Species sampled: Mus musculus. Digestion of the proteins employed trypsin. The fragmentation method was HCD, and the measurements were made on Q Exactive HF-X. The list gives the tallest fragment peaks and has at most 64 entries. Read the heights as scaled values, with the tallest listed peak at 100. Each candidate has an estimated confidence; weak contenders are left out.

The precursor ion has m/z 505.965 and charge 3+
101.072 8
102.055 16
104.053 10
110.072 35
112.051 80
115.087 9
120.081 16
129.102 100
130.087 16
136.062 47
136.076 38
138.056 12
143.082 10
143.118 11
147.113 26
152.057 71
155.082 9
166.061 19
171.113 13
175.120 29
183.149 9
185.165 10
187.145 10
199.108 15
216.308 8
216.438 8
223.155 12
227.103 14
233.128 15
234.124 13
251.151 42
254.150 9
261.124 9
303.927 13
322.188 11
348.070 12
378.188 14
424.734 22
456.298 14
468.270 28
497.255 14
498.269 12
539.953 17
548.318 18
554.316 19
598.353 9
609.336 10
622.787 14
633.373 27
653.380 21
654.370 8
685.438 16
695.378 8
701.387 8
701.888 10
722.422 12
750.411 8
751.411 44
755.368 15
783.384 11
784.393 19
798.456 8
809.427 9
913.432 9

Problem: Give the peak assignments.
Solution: 129.102 (y1-H2O), 251.151 (b2), 110.072 (imm(H)), 468.270 (y12+++), 633.373 (y11++), 147.113 (y1), 653.380 (y5), 554.316 (y4), 548.318 (y9++), 130.087 (y1-NH3), 102.055 (imm(E)), 223.155 (a2), 722.422 (a7), 322.188 (b3), 750.411 (b7)

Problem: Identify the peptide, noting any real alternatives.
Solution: LHAVVETLVNHRK (prob. 99%)